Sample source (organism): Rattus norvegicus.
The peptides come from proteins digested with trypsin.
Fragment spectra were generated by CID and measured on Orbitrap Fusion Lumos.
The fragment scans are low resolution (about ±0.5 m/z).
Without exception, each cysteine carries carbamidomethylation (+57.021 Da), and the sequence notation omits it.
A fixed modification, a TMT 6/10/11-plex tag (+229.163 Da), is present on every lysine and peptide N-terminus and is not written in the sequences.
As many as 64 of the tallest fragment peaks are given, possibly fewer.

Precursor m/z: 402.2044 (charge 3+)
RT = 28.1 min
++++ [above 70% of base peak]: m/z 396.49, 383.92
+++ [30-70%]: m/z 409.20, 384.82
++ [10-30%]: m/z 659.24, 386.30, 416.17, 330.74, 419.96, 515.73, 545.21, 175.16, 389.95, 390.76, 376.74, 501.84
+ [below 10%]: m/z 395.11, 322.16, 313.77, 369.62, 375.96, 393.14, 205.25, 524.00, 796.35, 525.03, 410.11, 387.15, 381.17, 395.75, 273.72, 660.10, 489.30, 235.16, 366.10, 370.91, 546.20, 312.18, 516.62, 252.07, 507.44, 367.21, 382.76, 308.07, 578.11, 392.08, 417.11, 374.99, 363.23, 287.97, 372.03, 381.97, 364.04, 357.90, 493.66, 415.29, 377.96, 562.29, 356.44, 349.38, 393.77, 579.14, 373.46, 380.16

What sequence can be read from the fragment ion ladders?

Converting the precursor at m/z 402.2044 (3+) to neutral mass gives 1203.591 Da.

y series, read from the C-terminus, starting from water plus a proton (19.018):
y1 175.16: +156.14 = R
y2 312.18: +137.02 = H
y3 409.20: +97.02 = P
Beyond the last y ion, up to the whole peptide (MH+): 795.40 = a gap, left open

With a proton (1.007) as the starting point, the b ladder from the N-terminus reads:
b? 416.17: +415.16 = tentatively W, or A + D, or E + G, or S + V, after taking off the terminal +229.16, order unknown
b? 545.21: +129.04 = E
b? 659.24: +114.03 = N
b? 796.35: +137.11 = H
The whole peptide (MH+ - H2O) lies 390.24 above the last b ion, matching a gap, left open

Reading, N- to C-terminus: [415.16 Da]ENHPHR (unresolved stretches are given as masses).

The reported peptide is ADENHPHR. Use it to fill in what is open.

(tmt)-AD accounts for the 415.16 gap (calc. 415.227).
Peptide mass: 1203.595 Da (calculated).

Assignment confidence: 99%
Peak labels:
m/z 396.49: prec-H2O+++
m/z 409.20: y3
m/z 659.24: b4
m/z 386.30: y6-H2O++
m/z 416.17: b2
m/z 330.74: y5++
m/z 515.73: b7++
m/z 545.21: b3
m/z 175.16: y1
m/z 395.11: y6++
m/z 796.35: b5
m/z 410.11: y3 iso1
m/z 660.10: b4 iso1
m/z 312.18: y2
m/z 417.11: b2 iso1